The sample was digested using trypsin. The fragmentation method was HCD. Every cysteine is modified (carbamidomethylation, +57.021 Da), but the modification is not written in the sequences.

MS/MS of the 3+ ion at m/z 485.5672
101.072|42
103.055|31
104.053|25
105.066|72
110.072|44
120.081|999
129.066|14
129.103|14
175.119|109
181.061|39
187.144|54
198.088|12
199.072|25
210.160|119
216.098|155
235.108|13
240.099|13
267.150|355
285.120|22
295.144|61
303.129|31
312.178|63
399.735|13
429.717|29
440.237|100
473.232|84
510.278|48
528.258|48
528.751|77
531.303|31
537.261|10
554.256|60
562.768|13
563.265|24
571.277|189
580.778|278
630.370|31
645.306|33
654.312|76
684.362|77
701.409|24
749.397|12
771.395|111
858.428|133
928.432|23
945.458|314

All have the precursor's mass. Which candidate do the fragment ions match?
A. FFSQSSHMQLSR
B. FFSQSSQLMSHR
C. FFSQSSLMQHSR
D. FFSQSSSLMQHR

Answer: D

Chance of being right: 99%
Assignments: 101.072 Q immonium; 104.053 M immonium; 110.072 H immonium; 120.081 F immonium; 175.119 y1+; 198.088 internal SQ-H2O; 216.098 internal SQ; 235.108 internal FS; 267.150 a2+; 285.120 internal SQS-H2O; 295.144 b2+; 303.129 internal SQS; 312.178 y2+; 429.717 y7++; 440.237 y3+; 473.232 y8++; 528.258 y9-H2O++; 528.751 y9-NH3++; 537.261 y9++; 554.256 y4-NH3+; 571.277 y4+; 580.778 y10++; 645.306 y11-H2O++; 654.312 y11++; 684.362 y5+; 771.395 y6+; 858.428 y7+; 928.432 y8-NH3+; 945.458 y8+